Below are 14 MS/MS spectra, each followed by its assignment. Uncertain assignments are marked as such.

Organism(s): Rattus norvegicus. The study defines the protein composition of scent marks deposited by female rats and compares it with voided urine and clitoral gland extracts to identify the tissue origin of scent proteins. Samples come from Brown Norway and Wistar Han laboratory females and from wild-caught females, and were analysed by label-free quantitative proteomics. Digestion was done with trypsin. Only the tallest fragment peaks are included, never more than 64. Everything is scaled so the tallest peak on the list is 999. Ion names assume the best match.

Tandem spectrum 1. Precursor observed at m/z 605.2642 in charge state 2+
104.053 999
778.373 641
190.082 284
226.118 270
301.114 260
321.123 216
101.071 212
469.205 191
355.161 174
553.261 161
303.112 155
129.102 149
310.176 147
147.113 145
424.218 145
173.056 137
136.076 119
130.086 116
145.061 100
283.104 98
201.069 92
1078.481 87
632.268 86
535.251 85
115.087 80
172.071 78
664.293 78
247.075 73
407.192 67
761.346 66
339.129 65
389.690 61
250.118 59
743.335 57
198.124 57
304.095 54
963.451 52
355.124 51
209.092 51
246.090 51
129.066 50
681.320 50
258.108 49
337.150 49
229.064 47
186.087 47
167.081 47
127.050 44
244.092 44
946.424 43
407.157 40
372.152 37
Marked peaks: immonium M = 104.053 | y6 = 778.373 | int(QP) = 226.118 | int(N[+0.9840]GQ) = 301.114 | immonium Q = 101.071 | int(PQEN) = 469.205 | int(PQE) = 355.161 | y4 = 553.261 | y1-H2O = 129.102 | y2 = 310.176 | y1 = 147.113 | y3 = 424.218 | int(N[+0.9840]G) = 173.056 | immonium Y = 136.076 | y1-NH3 = 130.086 | int(N[+0.9840]G-CO) = 145.061 | y9 = 1078.481 | int(PQENY) = 632.268 | y4-H2O = 535.251 | y5-NH3 = 664.293 | b2 = 247.075 | y3-NH3 = 407.192 | y6-NH3 = 761.346 | y6^2+ = 389.690 | int(QP-CO) = 198.124 | b3 = 304.095 | y8 = 963.451 | y5 = 681.320 | int(QE) = 258.108 | int(PQE-H2O) = 337.150 | b2-H2O = 229.064 | int(GQ) = 186.087 | int(EN) = 244.092 | y8-NH3 = 946.424 | int(ENY) = 407.157 | int(QEN) = 372.152
Best hit: MN[+0.9840]GQPQENYK
Estimated confidence: highly likely
Modified residues: deamidation on N2; Residues the ladder does not order: none

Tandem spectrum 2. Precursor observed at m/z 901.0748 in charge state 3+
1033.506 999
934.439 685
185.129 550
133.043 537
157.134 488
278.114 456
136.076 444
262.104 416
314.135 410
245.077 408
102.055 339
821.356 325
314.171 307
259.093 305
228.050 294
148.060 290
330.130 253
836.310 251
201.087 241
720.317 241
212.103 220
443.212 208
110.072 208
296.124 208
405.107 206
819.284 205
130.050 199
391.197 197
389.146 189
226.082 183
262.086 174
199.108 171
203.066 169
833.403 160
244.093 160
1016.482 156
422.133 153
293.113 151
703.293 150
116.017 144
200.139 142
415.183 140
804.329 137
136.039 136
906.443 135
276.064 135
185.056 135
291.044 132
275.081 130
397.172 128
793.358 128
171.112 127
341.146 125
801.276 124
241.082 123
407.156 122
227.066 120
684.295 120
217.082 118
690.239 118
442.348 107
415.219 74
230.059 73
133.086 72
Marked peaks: b2 = 185.129 | immonium C(cam) = 133.043 | a2 = 157.134 | immonium Y = 136.076 | y2 = 262.104 | int(PTD) = 314.135 | y2-NH3 = 245.077 | immonium E = 102.055 | b3 = 314.171 | y1 = 148.060 | int(AEE) = 330.130 | y7 = 836.310 | b6 = 720.317 | b4 = 443.212 | immonium H = 110.072 | int(PTD-H2O) = 296.124 | y3-NH3 = 405.107 | y7-NH3 = 819.284 | y1-H2O = 130.050 | int(YNI) = 391.197 | int(EYN-H2O) = 389.146 | b7 = 833.403 | y2-H2O = 244.093 | y3 = 422.133 | b6-NH3 = 703.293 | int(PTDT) = 415.183 | int(PNE) = 341.146 | int(EYN) = 407.156 | int(PNENTQ) = 684.295 | a4 = 415.219
Best hit: LAEEYNIPNENTQHLVPTDTC[+57.0215]NQ[+0.9840]
Estimated confidence: more likely than not
Other contenders: LAEEYNIPNENTQHLVPTDTC[+57.0215]N[+0.9840]Q - less likely
Species: Rattus norvegicus

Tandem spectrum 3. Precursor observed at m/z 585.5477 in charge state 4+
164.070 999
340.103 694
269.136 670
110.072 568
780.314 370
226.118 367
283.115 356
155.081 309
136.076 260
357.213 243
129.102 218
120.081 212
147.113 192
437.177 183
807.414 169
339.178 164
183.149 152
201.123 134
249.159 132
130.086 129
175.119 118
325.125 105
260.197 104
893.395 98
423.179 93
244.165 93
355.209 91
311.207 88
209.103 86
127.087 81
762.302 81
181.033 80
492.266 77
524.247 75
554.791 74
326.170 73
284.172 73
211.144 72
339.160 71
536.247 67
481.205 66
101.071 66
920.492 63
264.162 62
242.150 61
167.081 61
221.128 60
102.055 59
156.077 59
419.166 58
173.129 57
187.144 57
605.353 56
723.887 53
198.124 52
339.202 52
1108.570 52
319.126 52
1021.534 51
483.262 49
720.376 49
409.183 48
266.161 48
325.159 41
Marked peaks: immonium H = 110.072 | b7 = 780.314 | int(PGA) = 226.118 | y1-H2O = 129.102 | y1 = 147.113 | b4 = 437.177 | y7 = 807.414 | y1-NH3 = 130.086 | b8 = 893.395 | y3 = 355.209 | b7-H2O = 762.302 | y4 = 492.266 | b10^2+ = 524.247 | y10^2+ = 554.791 | int(DLP) = 326.170 | y2 = 284.172 | b5 = 536.247 | int(DHVE) = 481.205 | y8 = 920.492 | int(GAL) = 242.150 | b2-H2O = 167.081 | immonium E = 102.055 | b4-H2O = 419.166 | y5 = 605.353 | y14^2+ = 723.887 | int(LPGA) = 339.202 | y10 = 1108.570 | y9 = 1021.534 | y6 = 720.376 | a4 = 409.183 | y2-H2O = 266.161
Best hit: [+42.0106]-AADHVEDLPGALSTLSDLHAHK
Estimated confidence: more likely than not

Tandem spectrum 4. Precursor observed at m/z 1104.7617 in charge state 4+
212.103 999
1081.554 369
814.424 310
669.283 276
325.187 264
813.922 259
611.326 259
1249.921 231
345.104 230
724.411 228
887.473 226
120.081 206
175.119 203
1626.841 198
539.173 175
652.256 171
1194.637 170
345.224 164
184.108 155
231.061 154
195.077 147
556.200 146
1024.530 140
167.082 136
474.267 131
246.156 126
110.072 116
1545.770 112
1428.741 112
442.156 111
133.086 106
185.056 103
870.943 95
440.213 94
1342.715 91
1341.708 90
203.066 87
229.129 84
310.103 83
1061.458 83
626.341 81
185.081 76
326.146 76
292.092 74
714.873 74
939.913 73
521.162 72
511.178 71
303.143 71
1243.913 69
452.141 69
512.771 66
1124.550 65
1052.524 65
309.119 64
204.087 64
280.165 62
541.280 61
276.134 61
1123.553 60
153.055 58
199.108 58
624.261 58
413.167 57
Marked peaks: int(NP) = 212.103 | y9 = 1081.554 | y14^2+ 13C = 814.424 | b6 = 669.283 | int(PNL) = 325.187 | y14^2+ = 813.922 | y5 = 611.326 | b3 = 345.104 | y6 = 724.411 | y7 = 887.473 | immonium F = 120.081 | y1 = 175.119 | y14 = 1626.841 | b5-NH3 = 539.173 | b6-NH3 = 652.256 | y10 = 1194.637 | y3 = 345.224 | int(NP-CO) = 184.108 | b2 = 231.061 | b5 = 556.200 | y8 = 1024.530 | y4 = 474.267 | y2 = 246.156 | immonium H = 110.072 | y12 = 1428.741 | b4 = 442.156 | y15^2+ = 870.943 | y11 13C = 1342.715 | y11 = 1341.708 | a2 = 203.066 | y2-NH3 = 229.129 | int(PPFQR) = 626.341 | int(NPN) = 326.146 | y12^2+ = 714.873 | y8^2+ = 512.771 | y9^2+ = 541.280 | int(FQ) = 276.134 | int(PT) = 199.108
Best hit: DDNPNLPPFQRPEAEAMC[+57.0215]TSFQENPTSFLGHYLHEVAR isolated at M+1
Estimated confidence: highly likely
Modified residues: carbamidomethylation on C18; Species: Rattus norvegicus; Residues the ladder does not order: P7-E23, P25-T26

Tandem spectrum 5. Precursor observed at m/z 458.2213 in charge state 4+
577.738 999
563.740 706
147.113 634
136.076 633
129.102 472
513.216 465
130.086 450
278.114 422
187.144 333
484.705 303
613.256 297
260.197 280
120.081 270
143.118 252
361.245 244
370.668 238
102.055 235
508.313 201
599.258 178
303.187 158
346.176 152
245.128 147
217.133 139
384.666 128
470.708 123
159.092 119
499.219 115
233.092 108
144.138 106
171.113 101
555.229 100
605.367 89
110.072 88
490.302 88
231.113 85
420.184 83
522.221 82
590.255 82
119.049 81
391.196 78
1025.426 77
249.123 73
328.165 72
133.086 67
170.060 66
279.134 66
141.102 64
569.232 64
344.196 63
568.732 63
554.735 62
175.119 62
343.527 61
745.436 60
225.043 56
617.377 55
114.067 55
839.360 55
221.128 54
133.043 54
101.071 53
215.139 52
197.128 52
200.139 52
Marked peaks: y1 = 147.113 | immonium Y = 136.076 | y1-H2O = 129.102 | y1-NH3 = 130.086 | b2 = 278.114 | y2 = 260.197 | immonium F = 120.081 | y3 = 361.245 | immonium E = 102.055 | y4 = 508.313 | y5^2+ = 303.187 | int(PFT) = 346.176 | y5 = 605.367 | y4-H2O = 490.302 | b3 = 391.196 | b9 = 1025.426 | int(PFT-H2O) = 328.165 | b7 = 839.360
Best hit: YNILPEAEGEAPFTLK with a calcium ion in place of two protons (+37.947 Da) (unlocalised)
Estimated confidence: highly likely

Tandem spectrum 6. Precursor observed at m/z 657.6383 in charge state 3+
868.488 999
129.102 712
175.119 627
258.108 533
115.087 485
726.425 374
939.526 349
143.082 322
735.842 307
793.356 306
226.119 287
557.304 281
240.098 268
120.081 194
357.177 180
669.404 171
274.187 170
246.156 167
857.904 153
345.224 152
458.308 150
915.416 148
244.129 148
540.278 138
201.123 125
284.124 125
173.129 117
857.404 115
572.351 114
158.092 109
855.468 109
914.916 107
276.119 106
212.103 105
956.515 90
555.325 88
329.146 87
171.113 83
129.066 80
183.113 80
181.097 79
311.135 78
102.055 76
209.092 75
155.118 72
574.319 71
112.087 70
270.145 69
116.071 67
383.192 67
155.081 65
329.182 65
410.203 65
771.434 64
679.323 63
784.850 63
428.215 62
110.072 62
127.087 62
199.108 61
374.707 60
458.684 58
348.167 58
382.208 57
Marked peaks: no assignments
Best hit: unknown

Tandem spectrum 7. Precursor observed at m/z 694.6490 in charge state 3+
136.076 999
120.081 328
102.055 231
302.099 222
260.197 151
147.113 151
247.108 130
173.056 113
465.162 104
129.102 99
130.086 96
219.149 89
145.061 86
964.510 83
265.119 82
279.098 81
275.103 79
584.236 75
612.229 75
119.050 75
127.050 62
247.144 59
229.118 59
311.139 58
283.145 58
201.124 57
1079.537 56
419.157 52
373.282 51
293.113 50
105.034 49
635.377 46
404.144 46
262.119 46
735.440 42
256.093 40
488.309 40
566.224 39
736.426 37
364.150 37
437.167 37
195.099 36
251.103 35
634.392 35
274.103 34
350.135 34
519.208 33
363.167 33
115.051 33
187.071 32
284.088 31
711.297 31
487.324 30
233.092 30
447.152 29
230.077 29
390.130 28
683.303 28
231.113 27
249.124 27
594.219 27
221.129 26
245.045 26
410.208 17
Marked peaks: immonium Y = 136.076 | immonium F = 120.081 | immonium E = 102.055 | b3 = 302.099 | y2 = 260.197 | y1 = 147.113 | b2 = 173.056 | b4 = 465.162 | y1-H2O = 129.102 | y1-NH3 = 130.086 | int(FV-CO) = 219.149 | a2 = 145.061 | y9 = 964.510 | int(EY-CO) = 265.119 | int(YD) = 279.098 | int(EY-H2O) = 275.103 | a5 = 584.236 | b5 = 612.229 | int(FV) = 247.144 | int(VE) = 229.118 | int(YF) = 311.139 | int(YF-CO) = 283.145 | int(VE-CO) = 201.124 | y10 = 1079.537 | y3 = 373.282 | int(EY) = 293.113 | y5 = 635.377 | y4 = 488.309 | y6 = 736.426 | int(TFN[+0.9840]) = 364.150 | a4 = 437.167 | int(YD-CO) = 251.103 | a3 = 274.103 | int(GEY) = 350.135 | int(NTF) = 363.167 | int(GG) = 115.051 | int(GE) = 187.071 | b3-H2O = 284.088 | b6 = 711.297 | b4-H2O = 447.152 | int(DGG) = 230.077 | a6 = 683.303 | int(TF-H2O) = 231.113 | int(TF) = 249.124 | b5-H2O = 594.219 | int(TF-CO) = 221.129 | int(YFV) = 410.208
Best hit: DGEYFVEYDGGNTFN[+0.9840]ILK
Estimated confidence: about even
Other contenders: DGEYFVEYDGGN[+0.9840]TFNILK - about even

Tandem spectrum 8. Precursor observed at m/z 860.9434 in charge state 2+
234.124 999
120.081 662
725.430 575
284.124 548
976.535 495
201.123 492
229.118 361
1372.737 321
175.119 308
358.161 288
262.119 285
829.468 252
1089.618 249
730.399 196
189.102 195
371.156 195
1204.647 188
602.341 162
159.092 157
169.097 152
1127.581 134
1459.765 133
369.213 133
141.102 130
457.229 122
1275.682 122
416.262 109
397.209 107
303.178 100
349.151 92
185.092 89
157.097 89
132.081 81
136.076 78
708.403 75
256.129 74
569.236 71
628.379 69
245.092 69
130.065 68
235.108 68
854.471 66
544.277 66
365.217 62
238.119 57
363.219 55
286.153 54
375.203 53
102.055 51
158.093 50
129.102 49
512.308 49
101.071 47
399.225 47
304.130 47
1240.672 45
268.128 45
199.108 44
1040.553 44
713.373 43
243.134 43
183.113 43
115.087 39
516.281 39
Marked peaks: a2 = 234.124 | immonium F = 120.081 | int(PAD) = 284.124 | y7 = 976.535 | int(DI-CO) = 201.123 | int(DI) = 229.118 | y11 = 1372.737 | y1 = 175.119 | b2 = 262.119 | y6 = 829.468 | y8 = 1089.618 | y5 = 730.399 | int(SPAD) = 371.156 | y9 = 1204.647 | y4 = 602.341 | immonium W = 159.092 | int(PA) = 169.097 | y12 = 1459.765 | int(PA-CO) = 141.102 | y10 = 1275.682 | y3 = 416.262 | int(PADI) = 397.209 | y2 = 303.178 | b3 = 349.151 | int(SP) = 185.092 | int(SP-CO) = 157.097 | int(SPA) = 256.129 | int(FS) = 235.108 | int(PADIF) = 544.277 | int(SPA-H2O) = 238.119 | y2-NH3 = 286.153 | int(FVQ) = 375.203 | y1-NH3 = 158.093 | immonium Q = 101.071 | y5-NH3 = 713.373
Best hit: [+57.0215]-GFSPADIFVQWLQR
Estimated confidence: more likely than not

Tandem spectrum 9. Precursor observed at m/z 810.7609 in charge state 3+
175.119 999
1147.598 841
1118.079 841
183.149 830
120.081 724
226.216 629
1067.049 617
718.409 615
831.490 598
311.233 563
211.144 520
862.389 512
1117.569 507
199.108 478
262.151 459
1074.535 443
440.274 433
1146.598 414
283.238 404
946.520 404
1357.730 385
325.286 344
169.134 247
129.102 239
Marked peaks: y1 = 175.119 | y20^2+ 13C = 1118.079 | int(LP-CO) = 183.149 | y19^2+ = 1067.049 | y6 = 718.409 | y7 = 831.490 | int(LP) = 211.144 | b8 = 862.389 | y20^2+ = 1117.569 | int(PT) = 199.108 | y2 = 262.151 | b10 = 1074.535 | y10 = 1146.598 | y8 = 946.520 | a2 = 169.134
Best hit: VPTANLEDVLPLAEDLTEILSR + a sodium ion in place of a proton (+21.982 Da) (site open)
Estimated confidence: about even

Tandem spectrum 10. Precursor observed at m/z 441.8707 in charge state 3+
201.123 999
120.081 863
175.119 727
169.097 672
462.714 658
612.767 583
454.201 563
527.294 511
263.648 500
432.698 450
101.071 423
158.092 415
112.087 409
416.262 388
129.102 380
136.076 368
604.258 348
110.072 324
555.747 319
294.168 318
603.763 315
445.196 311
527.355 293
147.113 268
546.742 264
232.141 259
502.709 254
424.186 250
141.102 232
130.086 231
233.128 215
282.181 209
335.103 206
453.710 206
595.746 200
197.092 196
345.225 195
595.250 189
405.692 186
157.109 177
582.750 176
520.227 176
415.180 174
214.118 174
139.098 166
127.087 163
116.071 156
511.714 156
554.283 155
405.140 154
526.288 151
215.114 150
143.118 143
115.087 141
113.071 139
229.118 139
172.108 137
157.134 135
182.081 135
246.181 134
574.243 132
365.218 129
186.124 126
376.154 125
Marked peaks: no assignments
Best hit: no confident match

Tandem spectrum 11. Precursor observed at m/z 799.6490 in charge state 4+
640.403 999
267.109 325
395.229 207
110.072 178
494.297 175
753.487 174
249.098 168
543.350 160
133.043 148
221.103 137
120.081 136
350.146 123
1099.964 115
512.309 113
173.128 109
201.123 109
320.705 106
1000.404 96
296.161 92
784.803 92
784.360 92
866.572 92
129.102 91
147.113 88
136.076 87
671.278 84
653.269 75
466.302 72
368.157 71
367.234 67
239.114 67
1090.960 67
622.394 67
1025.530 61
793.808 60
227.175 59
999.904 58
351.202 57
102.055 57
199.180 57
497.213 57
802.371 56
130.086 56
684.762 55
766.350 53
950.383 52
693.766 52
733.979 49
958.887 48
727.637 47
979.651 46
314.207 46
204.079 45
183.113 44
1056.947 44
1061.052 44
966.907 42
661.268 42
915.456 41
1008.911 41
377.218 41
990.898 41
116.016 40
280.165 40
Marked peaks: y6 = 640.403 | b2 = 267.109 | int(PPTV) = 395.229 | immonium H = 110.072 | int(PPTVV) = 494.297 | y7 = 753.487 | b2-H2O = 249.098 | y5 = 543.350 | immonium C(cam) = 133.043 | immonium F = 120.081 | b3-H2O = 350.146 | b20-H2O^2+ = 1099.964 | y3^2+ = 173.128 | int(SL) = 201.123 | y6^2+ = 320.705 | b18-H2O^2+ 13C = 1000.404 | int(PPT) = 296.161 | b14-H2O^2+ = 784.803 | b7-H2O = 784.360 | y8 = 866.572 | y1-H2O = 129.102 | y1 = 147.113 | b6-H2O = 671.278 | b3 = 368.157 | a2 = 239.114 | y6-H2O = 622.394 | y19^2+ = 1025.530 | b14^2+ = 793.808 | int(LL) = 227.175 | b18-H2O^2+ = 999.904 | a1 = 102.055 | int(LL-CO) = 199.180 | b4-H2O = 497.213 | b7 = 802.371 | y1-NH3 = 130.086 | b12-H2O^2+ = 684.762 | b12^2+ = 693.766 | y9 = 979.651 | int(SLL) = 314.207 | int(SL-H2O) = 183.113 | y20^2+ = 1061.052 | b8 = 915.456 | b18^2+ = 1008.911
Best hit: EHTFSSLLC[+57.0215]ASDAELSETLSLLLPPTVVK with a calcium ion in place of two protons (+37.947 Da) (unlocalised)
Estimated confidence: highly likely

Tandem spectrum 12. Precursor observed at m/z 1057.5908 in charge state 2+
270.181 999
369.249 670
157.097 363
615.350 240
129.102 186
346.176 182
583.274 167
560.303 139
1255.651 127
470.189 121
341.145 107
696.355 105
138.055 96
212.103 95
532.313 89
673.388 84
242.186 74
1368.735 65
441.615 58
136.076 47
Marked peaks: b2 = 270.181 | b3 = 369.249 | b1 = 157.097 | b5-H2O = 615.350 | a1 = 129.102 | int(PNEEL) = 583.274 | y5 = 560.303 | y11 = 1255.651 | int(PNEE) = 470.189 | int(PNE) = 341.145 | int(PNEELI) = 696.355 | int(PN) = 212.103 | b4 = 532.313 | y6 = 673.388 | a2 = 242.186 | y12 = 1368.735 | immonium Y = 136.076
Best hit: [+43.0058]-LIVYTILPNEELIADVQK
Estimated confidence: about even

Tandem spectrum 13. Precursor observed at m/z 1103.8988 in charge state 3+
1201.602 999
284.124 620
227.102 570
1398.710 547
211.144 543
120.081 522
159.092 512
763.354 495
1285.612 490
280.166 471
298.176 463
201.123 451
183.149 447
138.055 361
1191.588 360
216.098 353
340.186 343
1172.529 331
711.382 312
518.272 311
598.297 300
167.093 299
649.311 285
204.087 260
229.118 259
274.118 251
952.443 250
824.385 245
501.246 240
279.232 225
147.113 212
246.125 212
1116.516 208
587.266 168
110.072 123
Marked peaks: y10 = 1201.602 | int(PE) = 227.102 | b12 = 1398.710 | int(LP) = 211.144 | immonium W = 159.092 | y6 = 763.354 | b11 = 1285.612 | int(PLS-H2O) = 280.166 | int(PLS) = 298.176 | a2 = 201.123 | int(LP-CO) = 183.149 | int(IPE) = 340.186 | b10 = 1172.529 | int(PLSWNI) = 711.382 | y4 = 518.272 | int(PLSWN) = 598.297 | y5 = 649.311 | b2 = 229.118 | int(SW) = 274.118 | b8 = 952.443 | b7 = 824.385 | y4-NH3 = 501.246 | y1 = 147.113 | int(SW-CO) = 246.125 | immonium H = 110.072
Best hit: DILSSH[+57.0215]NQYGILPLSWNIPELVNMGQWK
Estimated confidence: less likely

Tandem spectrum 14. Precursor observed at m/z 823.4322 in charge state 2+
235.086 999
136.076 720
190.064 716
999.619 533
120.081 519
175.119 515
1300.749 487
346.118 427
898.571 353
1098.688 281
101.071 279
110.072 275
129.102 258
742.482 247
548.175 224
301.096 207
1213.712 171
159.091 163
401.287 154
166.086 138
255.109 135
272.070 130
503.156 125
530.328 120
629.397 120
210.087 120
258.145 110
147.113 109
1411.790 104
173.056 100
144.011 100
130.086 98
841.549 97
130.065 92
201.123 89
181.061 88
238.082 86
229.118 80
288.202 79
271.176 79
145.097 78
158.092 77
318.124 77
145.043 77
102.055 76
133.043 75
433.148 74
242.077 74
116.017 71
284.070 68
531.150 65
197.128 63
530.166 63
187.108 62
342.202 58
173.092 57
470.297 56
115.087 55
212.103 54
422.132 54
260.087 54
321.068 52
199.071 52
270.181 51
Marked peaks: a1 = 190.064 | y9 = 999.619 | y1 = 175.119 | y12 = 1300.749 | b2 = 346.118 | y8 = 898.571 | y10 = 1098.688 | immonium Q = 101.071 | y6 = 742.482 | b4 = 548.175 | y11 = 1213.712 | y3 = 401.287 | y4 = 530.328 | y5 = 629.397 | int(VTG) = 258.145 | y13-NH3 = 1411.790 | y7 = 841.549 | int(VT) = 201.123 | int(VE) = 229.118 | y2 = 288.202 | y2-NH3 = 271.176 | y1-NH3 = 158.092 | a2 = 318.124 | immonium E = 102.055 | immonium C(cam) = 133.043 | b3 = 433.148 | b4-NH3 = 531.150 | b4-H2O = 530.166 | int(IVE) = 342.202 | int(GVI) = 270.181
Best hit: [+57.0215]-C[+57.0215]QSDVTGVIVELLR
Estimated confidence: more likely than not